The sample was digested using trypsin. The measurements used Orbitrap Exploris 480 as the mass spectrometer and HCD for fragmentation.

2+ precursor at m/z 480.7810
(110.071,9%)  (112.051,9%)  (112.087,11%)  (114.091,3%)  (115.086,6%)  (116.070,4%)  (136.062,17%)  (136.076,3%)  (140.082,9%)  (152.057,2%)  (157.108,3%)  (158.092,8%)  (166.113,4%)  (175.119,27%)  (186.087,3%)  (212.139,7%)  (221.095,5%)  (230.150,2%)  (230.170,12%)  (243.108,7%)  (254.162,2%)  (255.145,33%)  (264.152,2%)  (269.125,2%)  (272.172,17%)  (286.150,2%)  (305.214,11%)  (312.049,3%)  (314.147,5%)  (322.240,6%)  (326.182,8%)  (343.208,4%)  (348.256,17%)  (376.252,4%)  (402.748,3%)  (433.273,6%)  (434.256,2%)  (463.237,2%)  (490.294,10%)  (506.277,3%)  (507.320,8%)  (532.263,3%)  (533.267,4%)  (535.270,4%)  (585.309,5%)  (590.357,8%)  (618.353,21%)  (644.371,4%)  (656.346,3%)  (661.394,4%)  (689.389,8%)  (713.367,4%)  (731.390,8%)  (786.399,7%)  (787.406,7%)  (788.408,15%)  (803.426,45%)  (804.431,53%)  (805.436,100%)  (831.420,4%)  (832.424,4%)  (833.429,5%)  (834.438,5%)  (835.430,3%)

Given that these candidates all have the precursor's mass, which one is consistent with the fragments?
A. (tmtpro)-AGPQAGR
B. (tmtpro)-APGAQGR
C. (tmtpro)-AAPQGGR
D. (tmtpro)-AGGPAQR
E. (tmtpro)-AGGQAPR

Which one? E, (tmtpro)-AGGQAPR. How many b and y ions does each candidate match? 4 for A, 3 for B, 3 for C, 5 for D and 9 for E.

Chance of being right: 99%
Fragment ions:
ion	m/z
imm R-17	112.087
y(1)-18	157.108
y(1)-17	158.092
y(1)	175.119
int(GGQ)	243.108
y(2)-18	254.162
y(2)-17	255.145
y(2)	272.172
tag ion	305.214
int(GGQA)	314.147
y(3)-17	326.182
y(3)	343.208
a(1)	348.256
b(1)	376.252
b(2)	433.273
b(3)	490.294
y(6)	585.309
a(4)	590.357
b(4)	618.353
a(5)	661.394
b(5)	689.389